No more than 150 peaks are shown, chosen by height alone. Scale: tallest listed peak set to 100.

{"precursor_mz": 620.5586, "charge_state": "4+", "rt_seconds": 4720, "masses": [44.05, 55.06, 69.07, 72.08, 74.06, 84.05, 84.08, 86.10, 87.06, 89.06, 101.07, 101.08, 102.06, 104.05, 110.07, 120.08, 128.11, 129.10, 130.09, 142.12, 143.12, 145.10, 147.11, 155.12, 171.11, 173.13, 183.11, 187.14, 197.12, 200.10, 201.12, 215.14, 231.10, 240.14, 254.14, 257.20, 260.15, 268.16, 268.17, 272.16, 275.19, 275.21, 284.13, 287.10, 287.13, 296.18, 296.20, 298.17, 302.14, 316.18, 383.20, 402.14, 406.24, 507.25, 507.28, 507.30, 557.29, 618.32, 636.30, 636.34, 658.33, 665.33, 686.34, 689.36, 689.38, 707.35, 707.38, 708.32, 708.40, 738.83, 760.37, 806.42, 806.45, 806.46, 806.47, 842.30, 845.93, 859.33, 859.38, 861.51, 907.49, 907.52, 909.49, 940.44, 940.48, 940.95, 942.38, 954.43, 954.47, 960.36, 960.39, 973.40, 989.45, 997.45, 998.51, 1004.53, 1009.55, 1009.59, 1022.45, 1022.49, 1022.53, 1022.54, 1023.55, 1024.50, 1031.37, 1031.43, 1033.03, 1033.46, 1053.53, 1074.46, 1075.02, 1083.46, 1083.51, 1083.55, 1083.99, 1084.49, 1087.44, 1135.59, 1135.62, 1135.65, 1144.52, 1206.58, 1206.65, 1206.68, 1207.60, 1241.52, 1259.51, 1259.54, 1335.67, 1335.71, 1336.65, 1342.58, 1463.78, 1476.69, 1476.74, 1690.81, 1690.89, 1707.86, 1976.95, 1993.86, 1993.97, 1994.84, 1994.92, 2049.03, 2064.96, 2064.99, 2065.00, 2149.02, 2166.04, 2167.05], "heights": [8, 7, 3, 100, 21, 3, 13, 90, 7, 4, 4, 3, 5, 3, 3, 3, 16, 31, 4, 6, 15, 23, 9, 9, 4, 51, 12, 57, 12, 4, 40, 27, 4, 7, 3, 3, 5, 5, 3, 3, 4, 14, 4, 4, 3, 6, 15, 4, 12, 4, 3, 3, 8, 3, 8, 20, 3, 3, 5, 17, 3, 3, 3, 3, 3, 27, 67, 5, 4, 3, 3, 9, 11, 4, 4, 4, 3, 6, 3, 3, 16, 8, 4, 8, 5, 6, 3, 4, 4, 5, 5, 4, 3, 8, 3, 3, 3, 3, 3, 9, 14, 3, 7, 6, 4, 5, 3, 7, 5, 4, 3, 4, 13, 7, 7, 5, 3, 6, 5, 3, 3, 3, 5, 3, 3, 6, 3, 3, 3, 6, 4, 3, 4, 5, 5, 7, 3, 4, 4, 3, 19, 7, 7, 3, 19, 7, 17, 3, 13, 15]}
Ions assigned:
ion	m/z
y1 +K	147.11
y1(2+)	74.06
y2 +K	275.21
y3 +M	406.24
y4 +T	507.30
y4(2+)	254.14
y5 +E	636.34
y6 +A	707.38
y7 +V	806.45
y8 +T	907.49
y9 +D	1022.53
y10 +L	1135.62
y11 +A	1206.65
y12 +E	1335.71
y13 +K	1463.78
y15 +DE	1707.86
y17(2+) +GD	940.44
y18 +N	1993.97
y18(2+)	997.45
y18(3+)	665.33
y19 +A	2064.99
y19(2+)	1033.03
y20 +T	2166.04
y20(2+)	1083.51
y21(3+) +I	760.37
b2 +VT	201.12
b11	1144.52
y1-18	129.10
y1-17	130.09
y2-18	257.20
y5-18	618.32
y6-18	689.38
y9-18	1004.53
y15-17	1690.81
y15-17(2+)	845.93
y18-17	1976.95
y19-17(2+)	1024.50
y20-17	2149.02
y20-17(2+)	1075.02
b2-18	183.11
b3-18	296.20
a2	173.13
int(TI-28)	187.14
int(TI)	215.14
int(MK)	260.15
int(AET-18)	284.13
int(NGD)	287.10
int(AET)	302.14
imm(V)	72.08
imm(E-18)	84.05
imm(K-17)	84.08
imm(L/I)	86.10
imm(N)	87.06
imm(E)	102.06
imm(M)	104.05
y17(2+) 13C	940.95
y20 13C	2167.05
Shortlist: {"VTITANGDDEKEALDTVAETMKK": "99%"}
Modified residues: none
Explained intensity: 62%
Protein match: Phosphocarrier protein HPr (Lreu_1325, A5VL58)
Residues: 61-83
Organism: Limosilactobacillus reuteri
Order taken from the database: V1-T2, G7-D8, D9-E10

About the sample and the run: The study characterizes membrane vesicles shed by Lactobacillus species and compares the protein content of purified vesicles with that of the producing cell pellets. Vesicles and pellets were harvested at 60 h from anaerobic MRS cultures in biological triplicate and analysed by shotgun proteomics. Conditions of this sample: organism: Lactobacillus reuteri; strain: ATCC 23272; material: cell pellet; time: 60 h growth; medium: MRS broth, anaerobic. enzyme=trypsin. Mass spectrometer: TripleTOF 5600.